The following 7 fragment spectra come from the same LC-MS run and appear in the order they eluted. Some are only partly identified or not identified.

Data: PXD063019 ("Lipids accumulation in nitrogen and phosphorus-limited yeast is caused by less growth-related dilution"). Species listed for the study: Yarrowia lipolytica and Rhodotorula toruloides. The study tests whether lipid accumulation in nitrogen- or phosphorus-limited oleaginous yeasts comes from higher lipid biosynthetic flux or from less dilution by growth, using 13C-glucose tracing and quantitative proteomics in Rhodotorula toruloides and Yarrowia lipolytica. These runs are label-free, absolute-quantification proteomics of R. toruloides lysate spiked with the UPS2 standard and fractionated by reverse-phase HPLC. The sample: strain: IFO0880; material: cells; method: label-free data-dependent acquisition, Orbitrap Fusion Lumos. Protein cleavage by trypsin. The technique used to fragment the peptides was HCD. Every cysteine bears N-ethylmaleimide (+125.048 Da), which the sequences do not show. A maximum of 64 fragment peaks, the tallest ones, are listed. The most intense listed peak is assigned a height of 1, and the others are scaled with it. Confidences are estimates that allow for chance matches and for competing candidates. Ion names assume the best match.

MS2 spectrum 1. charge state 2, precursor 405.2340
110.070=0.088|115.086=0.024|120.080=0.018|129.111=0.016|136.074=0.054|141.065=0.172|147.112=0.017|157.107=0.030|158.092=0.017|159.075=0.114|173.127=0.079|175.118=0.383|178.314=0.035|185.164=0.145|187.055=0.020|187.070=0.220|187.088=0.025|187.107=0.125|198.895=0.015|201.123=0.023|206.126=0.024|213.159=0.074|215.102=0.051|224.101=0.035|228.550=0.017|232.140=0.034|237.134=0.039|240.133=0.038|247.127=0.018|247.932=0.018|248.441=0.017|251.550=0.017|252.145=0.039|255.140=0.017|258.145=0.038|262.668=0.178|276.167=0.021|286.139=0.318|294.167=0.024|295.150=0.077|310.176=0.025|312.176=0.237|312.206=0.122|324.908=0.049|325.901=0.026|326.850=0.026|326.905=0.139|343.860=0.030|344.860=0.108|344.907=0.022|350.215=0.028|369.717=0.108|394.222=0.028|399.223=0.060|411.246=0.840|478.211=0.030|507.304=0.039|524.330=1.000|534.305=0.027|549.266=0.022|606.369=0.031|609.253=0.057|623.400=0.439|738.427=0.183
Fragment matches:
110.070	imm. H
129.111	imm. R
157.107	y1-H2O
158.092	y1-NH3
159.075	a2
175.118	y1
185.164	internal VL-CO
187.070	b2
213.159	internal VL
237.134	internal VH
258.145	a3
262.668	y4^2
286.139	b3
294.167	y2-H2O
295.150	y2-NH3
312.176	y2
312.206	y5^2
350.215	internal LVH
394.222	y3-NH3
399.223	b4
411.246	y3
507.304	y4-NH3
524.330	y4
606.369	y5-NH3
623.400	y5
Call: DAVLVHR, likely, 75%
Neutral mass: 808.453 Da

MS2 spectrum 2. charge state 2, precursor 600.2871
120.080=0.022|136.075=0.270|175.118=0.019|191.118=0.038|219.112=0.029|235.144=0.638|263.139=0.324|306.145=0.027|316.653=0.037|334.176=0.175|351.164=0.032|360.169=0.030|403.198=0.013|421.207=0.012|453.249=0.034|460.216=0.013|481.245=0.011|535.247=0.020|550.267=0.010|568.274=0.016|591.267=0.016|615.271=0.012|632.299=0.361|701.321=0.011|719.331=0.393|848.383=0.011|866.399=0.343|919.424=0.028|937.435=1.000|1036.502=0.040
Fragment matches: no assignments
Call: unidentified
Neutral mass: 1198.560 Da

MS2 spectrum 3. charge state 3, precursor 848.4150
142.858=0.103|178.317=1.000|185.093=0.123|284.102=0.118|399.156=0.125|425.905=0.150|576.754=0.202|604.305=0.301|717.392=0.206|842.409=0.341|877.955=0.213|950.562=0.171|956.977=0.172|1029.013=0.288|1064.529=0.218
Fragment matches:
185.093	internal SP
399.156	b4-NH3
604.305	y6
717.392	y7
842.409	p-H2O^3
877.955	y16^2
956.977	y18^2
1029.013	y20^2
1064.529	y21^2
Call: QTDAASGASPVYAHEDLLLPSSTGR, very likely, 90%
Mods: none
Monoisotopic mass: 2542.2300 Da
Neutral mass: 2542.223 Da
Residues whose order the peaks leave open: Q1-A4, S6-G7, A8-S9, P10-L18, P20-R25

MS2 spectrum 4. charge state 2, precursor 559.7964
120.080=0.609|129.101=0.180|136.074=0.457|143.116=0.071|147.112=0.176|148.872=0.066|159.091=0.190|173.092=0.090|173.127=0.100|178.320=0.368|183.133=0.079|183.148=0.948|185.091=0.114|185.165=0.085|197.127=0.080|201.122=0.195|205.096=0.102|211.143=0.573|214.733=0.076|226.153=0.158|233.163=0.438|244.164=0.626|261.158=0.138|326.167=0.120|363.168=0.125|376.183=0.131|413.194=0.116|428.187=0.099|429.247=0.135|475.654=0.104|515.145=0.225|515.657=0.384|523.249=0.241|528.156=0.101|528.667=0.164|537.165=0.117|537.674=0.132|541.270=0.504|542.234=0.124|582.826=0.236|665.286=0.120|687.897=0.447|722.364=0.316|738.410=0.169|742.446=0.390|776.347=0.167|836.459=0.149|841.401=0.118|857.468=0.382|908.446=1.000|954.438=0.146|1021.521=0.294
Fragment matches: no assignments
Call: not identified
Neutral mass: 1117.578 Da

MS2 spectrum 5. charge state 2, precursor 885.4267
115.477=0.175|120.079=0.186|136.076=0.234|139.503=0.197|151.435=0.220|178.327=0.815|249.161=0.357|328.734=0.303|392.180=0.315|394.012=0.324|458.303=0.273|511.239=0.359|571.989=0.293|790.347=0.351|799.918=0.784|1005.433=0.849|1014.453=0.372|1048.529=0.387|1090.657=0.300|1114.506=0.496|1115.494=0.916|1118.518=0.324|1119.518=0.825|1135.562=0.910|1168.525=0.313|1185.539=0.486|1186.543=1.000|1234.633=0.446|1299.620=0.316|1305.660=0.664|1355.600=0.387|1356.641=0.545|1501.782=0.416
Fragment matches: no assignments
Call: no peptide assigned
Neutral mass: 1768.839 Da

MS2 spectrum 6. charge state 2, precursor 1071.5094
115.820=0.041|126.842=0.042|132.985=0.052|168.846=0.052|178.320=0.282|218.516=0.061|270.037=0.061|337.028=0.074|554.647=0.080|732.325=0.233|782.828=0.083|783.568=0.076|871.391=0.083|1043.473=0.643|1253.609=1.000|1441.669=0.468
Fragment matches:
732.325	y6
871.391	b10-H2O
1043.473	y9
1253.609	y11
1441.669	y13
Call: GDAGISSLGMPIPVDGEQENR, toss-up, 60%
Neutral mass: 2141.004 Da

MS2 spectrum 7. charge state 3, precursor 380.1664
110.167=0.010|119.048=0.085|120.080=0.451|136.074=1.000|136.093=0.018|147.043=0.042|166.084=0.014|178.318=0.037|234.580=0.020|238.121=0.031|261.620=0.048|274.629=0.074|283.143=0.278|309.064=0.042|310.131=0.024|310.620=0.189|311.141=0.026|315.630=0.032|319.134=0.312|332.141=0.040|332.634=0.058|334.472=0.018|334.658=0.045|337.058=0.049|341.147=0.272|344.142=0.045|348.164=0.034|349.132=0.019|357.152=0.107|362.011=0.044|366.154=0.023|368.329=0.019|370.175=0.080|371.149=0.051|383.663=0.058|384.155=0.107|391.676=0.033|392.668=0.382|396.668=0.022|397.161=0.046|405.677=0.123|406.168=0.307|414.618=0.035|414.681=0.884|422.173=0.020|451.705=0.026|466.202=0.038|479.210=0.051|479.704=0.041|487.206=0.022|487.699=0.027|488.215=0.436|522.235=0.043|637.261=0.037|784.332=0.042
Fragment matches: no assignments
Call: not identified
Neutral mass: 1137.477 Da